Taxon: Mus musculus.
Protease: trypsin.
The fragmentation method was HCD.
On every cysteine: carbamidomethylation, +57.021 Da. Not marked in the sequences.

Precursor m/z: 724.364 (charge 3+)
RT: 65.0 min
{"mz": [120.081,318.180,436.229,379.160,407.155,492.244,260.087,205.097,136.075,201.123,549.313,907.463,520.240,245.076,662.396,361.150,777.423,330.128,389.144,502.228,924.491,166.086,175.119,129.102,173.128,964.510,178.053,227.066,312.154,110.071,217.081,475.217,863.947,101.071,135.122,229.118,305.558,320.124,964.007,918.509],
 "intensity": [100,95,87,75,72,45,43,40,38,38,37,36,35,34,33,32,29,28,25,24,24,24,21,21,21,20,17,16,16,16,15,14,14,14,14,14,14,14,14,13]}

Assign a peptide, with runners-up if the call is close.
EDLSTDRPVYAFDLLGFGR
Confidence in the match: 0.99

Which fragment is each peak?
120.08: immonium F
136.08: immonium Y
175.12: y1
217.08: a2
227.07: b2-H2O
245.08: b2
318.18: int. LGF
436.23: y4
549.31: y5
662.40: y6
777.42: y7
863.95: y15++
907.46: y16++
924.49: y8
964.01: y17++
964.51: y17++ M+1

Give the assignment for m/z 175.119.
m/z 175.119 is identified as y1, representing the last residue (R), charge 1+.

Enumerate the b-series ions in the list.
b2.

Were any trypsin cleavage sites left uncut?
No missed cleavages.

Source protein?
1-acylglycerol-3-phosphate O-acyltransferase ABHD5 (Abhd5, Q9DBL9), residues 98 to 116.